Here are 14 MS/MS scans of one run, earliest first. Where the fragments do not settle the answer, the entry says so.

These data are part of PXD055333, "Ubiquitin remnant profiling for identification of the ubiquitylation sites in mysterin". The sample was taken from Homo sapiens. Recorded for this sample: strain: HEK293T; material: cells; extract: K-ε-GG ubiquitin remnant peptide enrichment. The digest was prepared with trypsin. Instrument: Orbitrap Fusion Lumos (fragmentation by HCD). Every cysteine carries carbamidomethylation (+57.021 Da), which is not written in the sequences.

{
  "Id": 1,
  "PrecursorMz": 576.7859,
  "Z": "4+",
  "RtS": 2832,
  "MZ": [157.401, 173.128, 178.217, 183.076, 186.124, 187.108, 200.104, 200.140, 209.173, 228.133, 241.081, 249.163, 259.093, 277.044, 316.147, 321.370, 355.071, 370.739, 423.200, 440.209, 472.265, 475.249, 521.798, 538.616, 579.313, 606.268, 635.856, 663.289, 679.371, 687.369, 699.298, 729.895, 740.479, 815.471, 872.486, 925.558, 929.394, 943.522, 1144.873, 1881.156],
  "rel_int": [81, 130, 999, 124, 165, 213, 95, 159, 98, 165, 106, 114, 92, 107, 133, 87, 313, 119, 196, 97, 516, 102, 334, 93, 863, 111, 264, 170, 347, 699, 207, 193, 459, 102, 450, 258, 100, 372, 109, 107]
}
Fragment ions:
* 186.12 = int GK
* 228.13 = int VAG
* 241.08 = int EE-H2O
* 259.09 = int EE
* 472.27 = y9++
* 521.80 = y10++
* 579.31 = y11++
* 635.86 = y12++
* 679.37 = y13++
* 687.37 = y6
* 699.30 = b5-H2O
* 729.90 = y14++
* 815.47 = y7
* 872.49 = y8
* 929.39 = b7-H2O
* 943.52 = y9
Plausible peptides:
1. ESK[GG]EEETSIDVAGKPNEVTK (prob. 0.90)
Modified residues: a diglycine remnant of ubiquitin on K3 | Residues whose order the peaks leave open: E1-E6, P15-K20

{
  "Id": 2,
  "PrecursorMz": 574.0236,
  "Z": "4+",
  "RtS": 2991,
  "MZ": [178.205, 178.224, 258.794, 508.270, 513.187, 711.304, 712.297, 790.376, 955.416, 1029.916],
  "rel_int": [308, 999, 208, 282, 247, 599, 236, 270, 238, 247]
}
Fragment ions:
* 711.30 = y6
* 955.42 = y8
Plausible peptides:
1. NALIHK[GG]SSVNCPFSSQDM[Oxidation]K (prob. 0.60)

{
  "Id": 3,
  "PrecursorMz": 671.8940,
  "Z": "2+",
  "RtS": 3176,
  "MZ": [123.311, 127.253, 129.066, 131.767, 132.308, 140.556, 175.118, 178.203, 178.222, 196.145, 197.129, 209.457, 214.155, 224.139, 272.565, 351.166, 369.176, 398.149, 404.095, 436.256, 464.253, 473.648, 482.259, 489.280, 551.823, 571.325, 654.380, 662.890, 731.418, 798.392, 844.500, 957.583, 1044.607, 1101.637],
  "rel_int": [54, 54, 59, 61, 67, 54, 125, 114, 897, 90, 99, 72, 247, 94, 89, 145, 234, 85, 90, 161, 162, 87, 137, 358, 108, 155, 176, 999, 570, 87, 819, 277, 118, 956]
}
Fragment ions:
* 175.12 = y1
* 214.16 = a2
* 224.14 = b2-H2O
* 369.18 = b4-NH3
* 482.26 = b5-NH3
* 489.28 = y4
* 662.89 = p-H2O++
* 731.42 = y5
* 844.50 = y6
* 957.58 = y7
* 1044.61 = y8
* 1101.64 = y9
Plausible peptides:
1. QLGSILK[GG]TNVR (prob. 0.99)
Modified residues: a diglycine remnant of ubiquitin on K7 | Residues whose order the peaks leave open: Q1-L2, T8-V10

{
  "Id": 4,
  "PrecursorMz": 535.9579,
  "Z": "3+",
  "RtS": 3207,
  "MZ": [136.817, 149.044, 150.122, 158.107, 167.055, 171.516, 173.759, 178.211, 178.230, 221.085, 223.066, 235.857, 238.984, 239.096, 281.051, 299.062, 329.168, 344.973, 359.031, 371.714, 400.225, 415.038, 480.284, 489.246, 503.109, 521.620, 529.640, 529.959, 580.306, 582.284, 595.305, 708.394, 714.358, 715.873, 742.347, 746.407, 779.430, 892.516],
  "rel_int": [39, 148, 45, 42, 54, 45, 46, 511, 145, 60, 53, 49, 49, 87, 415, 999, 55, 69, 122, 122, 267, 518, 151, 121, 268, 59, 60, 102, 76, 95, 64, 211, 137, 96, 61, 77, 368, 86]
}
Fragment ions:
* 480.28 = y4
* 529.96 = p-H2O+++
* 595.31 = y5
* 708.39 = y6
* 714.36 = b5
* 779.43 = y7
* 892.52 = y8
Plausible peptides:
1. ERGEK[GG]LALDYGIK (prob. 0.45)
2. ERGEK[GG]LAIDYGIK (prob. 0.45)
Leucine and isoleucine cannot be told apart here.

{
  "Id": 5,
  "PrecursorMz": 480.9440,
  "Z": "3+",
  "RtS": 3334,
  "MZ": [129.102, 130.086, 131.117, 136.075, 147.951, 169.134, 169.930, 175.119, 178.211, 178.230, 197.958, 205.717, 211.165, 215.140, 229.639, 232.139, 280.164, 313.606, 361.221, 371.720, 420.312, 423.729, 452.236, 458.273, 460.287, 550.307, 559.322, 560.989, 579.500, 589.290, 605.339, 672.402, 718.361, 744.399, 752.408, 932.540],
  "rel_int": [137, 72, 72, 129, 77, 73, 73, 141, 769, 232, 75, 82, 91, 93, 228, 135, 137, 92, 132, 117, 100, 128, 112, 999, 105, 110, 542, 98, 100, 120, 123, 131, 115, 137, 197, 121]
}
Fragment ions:
* 175.12 = y1
* 215.14 = int LT
* 229.64 = y4++
* 280.16 = y5++
* 361.22 = y3
* 458.27 = y4
* 559.32 = y5
* 672.40 = y6
Plausible peptides:
1. IQGK[GG]DLLTPVSR (prob. 0.90)
Modified residues: a diglycine remnant of ubiquitin on K4 | Residues whose order the peaks leave open: I1-L6, V10-S11

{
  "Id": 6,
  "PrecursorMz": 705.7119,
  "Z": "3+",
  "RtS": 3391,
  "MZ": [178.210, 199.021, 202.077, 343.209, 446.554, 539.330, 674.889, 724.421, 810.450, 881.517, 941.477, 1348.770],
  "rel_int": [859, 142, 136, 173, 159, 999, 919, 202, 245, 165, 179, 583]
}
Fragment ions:
* 343.21 = y3
* 539.33 = y5
* 674.89 = y11++
* 724.42 = y12++
* 810.45 = int PQK[GG]QTL
* 881.52 = y8
* 1348.77 = y11
Plausible peptides:
1. TTNYSTVPQK[GG]QTLPVAPR (prob. 0.90)
Modified residues: a diglycine remnant of ubiquitin on K10 | Residues whose order the peaks leave open: T1-T6, P8-K10, Q11-L13, P14-V15, A16-R18

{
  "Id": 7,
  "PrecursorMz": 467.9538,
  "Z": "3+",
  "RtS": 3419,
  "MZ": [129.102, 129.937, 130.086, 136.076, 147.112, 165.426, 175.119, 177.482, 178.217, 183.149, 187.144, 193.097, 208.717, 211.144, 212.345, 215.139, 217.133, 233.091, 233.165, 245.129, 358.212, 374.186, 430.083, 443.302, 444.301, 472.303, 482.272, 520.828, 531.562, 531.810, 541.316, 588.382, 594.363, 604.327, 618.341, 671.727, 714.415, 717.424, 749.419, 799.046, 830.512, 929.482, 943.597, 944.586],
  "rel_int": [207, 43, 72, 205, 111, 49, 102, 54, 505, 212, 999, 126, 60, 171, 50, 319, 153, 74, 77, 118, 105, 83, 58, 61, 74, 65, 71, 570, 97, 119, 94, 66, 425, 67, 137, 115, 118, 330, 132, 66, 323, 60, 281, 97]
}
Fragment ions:
* 129.10 = y1-H2O
* 130.09 = y1-NH3
* 147.11 = y1
* 183.15 = int PL-CO
* 187.14 = a2
* 211.14 = int PL
* 215.14 = b2
* 217.13 = int FP-CO
* 245.13 = int FP
* 358.21 = int LFP
* 472.30 = y7++
* 520.83 = y8++
* 588.38 = y4
* 594.36 = y9++
* 717.42 = y5
* 830.51 = y6
* 943.60 = y7
Plausible peptides:
1. TLFPLIEAK[GG]KK (prob. 0.70)
2. TLFPLIEAKK[GG]K (prob. 0.30)
The site of the modification is ambiguous.

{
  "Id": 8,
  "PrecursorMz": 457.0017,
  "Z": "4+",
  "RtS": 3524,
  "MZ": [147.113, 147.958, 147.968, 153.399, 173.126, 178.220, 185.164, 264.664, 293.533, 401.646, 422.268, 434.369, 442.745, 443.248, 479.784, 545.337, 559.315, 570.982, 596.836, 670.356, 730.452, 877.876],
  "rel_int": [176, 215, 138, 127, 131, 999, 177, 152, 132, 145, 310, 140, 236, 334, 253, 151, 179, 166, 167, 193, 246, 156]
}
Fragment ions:
* 147.11 = y1
* 422.27 = y8++
* 479.78 = y9++
* 545.34 = y5
* 596.84 = y11++
* 670.36 = y12++
* 730.45 = y7
Plausible peptides:
1. KDK[GG]FSFDLGKGEVIK (prob. 0.60)
2. K[GG]DKFSFDLGKGEVIK (prob. 0.40)
The site of the modification is ambiguous.

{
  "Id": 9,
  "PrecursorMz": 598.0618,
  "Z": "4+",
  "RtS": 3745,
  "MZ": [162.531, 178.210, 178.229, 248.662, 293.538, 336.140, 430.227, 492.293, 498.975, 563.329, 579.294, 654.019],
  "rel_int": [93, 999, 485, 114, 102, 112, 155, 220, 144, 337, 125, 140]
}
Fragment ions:
* 430.23 = b4
* 492.29 = y4
* 563.33 = y5
Plausible peptides:
1. SDKVPENK[GG]NSHSLYLAGIFR (prob. 0.50)
2. SDK[GG]VPENKNSHSLYLAGIFR (prob. 0.10)
The site of the modification is ambiguous.

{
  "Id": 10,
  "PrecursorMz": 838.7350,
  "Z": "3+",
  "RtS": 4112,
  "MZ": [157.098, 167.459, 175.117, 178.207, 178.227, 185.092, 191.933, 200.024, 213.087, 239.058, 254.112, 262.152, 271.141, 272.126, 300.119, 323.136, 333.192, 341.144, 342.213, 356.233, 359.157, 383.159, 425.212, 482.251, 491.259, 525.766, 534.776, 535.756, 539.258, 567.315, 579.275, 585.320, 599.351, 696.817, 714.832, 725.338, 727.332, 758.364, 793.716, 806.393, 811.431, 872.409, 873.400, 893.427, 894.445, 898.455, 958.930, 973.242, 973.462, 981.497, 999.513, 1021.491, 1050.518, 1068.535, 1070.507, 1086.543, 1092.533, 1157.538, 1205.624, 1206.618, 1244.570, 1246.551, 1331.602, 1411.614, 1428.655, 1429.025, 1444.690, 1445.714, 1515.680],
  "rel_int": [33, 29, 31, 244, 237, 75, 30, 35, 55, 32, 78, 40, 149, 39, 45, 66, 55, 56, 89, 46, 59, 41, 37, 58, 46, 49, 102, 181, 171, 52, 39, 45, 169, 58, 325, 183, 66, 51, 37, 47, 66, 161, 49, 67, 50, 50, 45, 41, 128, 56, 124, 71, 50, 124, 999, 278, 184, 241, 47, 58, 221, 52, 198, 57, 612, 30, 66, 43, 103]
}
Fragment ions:
* 157.10 = int SP-CO
* 175.12 = y1
* 185.09 = int SP
* 213.09 = int PD
* 254.11 = int SPS-H2O
* 262.15 = y2
* 272.13 = int SPS
* 300.12 = int SPD
* 342.21 = b2
* 359.16 = int SPSS
* 425.21 = y3
* 491.26 = b9-H2O++
* 535.76 = y8++
* 539.26 = y4
* 579.28 = y9++
* 599.35 = b5
* 714.83 = y12++
* 725.34 = y5
* 811.43 = b7
* 872.41 = y6
* 898.46 = b8
* 973.46 = y7
* 981.50 = b9-H2O
* 999.51 = b9
* 1068.54 = b10-H2O
* 1070.51 = y8
* 1086.54 = b10
* 1157.54 = y9
* 1244.57 = y10
* 1331.60 = y11
* 1428.66 = y12
* 1444.69 = b14
* 1515.68 = y13
Plausible peptides:
1. VK[GG]LGSPDSTSPSSSPTFWNYSR (prob. 0.99)
Modified residues: a diglycine remnant of ubiquitin on K2 | Residues whose order the peaks leave open: V1-K2, L3-S5, P6-D7

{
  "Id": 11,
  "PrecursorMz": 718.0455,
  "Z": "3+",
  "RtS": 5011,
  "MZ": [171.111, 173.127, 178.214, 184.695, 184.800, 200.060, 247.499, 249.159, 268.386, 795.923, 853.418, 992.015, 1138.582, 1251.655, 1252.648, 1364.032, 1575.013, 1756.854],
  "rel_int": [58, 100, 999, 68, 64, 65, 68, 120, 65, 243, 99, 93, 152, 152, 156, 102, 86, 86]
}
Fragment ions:
* 171.11 = b2
* 795.92 = y13++
* 1138.58 = y9
* 1251.66 = y10
* 1252.65 = y10 isotope
Plausible peptides:
1. GIYIDPEILEK[GG]TGVAEYK (prob. 0.50)
2. GIYIDPEILEKTGVAEYK[GG] (prob. 0.10)
The site of the modification is ambiguous.

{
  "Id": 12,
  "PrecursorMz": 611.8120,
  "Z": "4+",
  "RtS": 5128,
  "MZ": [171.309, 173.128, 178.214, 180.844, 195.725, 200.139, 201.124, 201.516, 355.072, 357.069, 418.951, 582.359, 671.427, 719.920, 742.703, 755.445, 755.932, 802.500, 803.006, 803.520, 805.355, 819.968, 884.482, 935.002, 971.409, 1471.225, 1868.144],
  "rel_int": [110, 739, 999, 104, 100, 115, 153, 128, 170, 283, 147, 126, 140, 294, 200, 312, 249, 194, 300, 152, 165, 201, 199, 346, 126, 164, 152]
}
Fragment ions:
* 173.13 = a2
* 201.12 = b2
* 582.36 = y9++
* 671.43 = y6
* 719.92 = y11++
* 755.45 = y12++
* 819.97 = y13++
* 884.48 = y14++
* 935.00 = y15++
Plausible peptides:
1. SIEDMTEEAFQK[GG]HIQALAIR (prob. 0.90)
Modified residues: a diglycine remnant of ubiquitin on K12 | Residues whose order the peaks leave open: S1-I2, E3-M5, F10-Q11, K12-I14, Q15-R20

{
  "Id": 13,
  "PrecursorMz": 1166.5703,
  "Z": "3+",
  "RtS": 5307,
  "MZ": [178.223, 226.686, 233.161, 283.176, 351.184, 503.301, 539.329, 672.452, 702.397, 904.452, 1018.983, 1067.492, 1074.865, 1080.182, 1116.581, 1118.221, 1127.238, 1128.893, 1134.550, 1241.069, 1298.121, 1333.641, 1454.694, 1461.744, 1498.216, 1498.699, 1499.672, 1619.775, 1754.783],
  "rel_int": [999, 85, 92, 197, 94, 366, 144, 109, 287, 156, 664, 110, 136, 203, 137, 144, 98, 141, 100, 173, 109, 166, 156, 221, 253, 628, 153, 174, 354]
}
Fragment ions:
* 233.16 = a2
* 283.18 = int PGK
* 503.30 = b3
* 539.33 = y5
* 702.40 = y6
* 904.45 = b8
* 1018.98 = y18++
* 1241.07 = y22++
* 1454.69 = y27++
* 1461.74 = b13
* 1498.22 = y28++
* 1754.78 = y15
Plausible peptides:
1. FLK[GG]SGDAAIVDMVPGKPMCVESFSDYPPLGR (prob. 0.90)
Modified residues: a diglycine remnant of ubiquitin on K3 | Residues whose order the peaks leave open: F1-K3, G5-A8, V10-V13, P14-K16, P17-D25, P27-R31

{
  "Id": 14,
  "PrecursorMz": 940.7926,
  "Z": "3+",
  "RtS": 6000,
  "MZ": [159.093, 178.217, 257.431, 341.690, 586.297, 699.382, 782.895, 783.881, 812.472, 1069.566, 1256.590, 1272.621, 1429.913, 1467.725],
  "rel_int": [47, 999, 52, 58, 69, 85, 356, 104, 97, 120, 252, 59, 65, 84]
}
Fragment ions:
* 159.09 = imm W
* 586.30 = y4
* 699.38 = y5
* 782.90 = y12++
* 812.47 = y6
* 1069.57 = y8
* 1256.59 = b10
* 1467.73 = y11
Plausible peptides:
1. [Gln->pyro-Glu]-QKPNLGK[GG]YDDPPDWQEILTYFR (prob. 0.50)
2. [Gln->pyro-Glu]-QK[GG]PNLGKYDDPPDWQEILTYFR (prob. 0.40)
The site of the modification is ambiguous.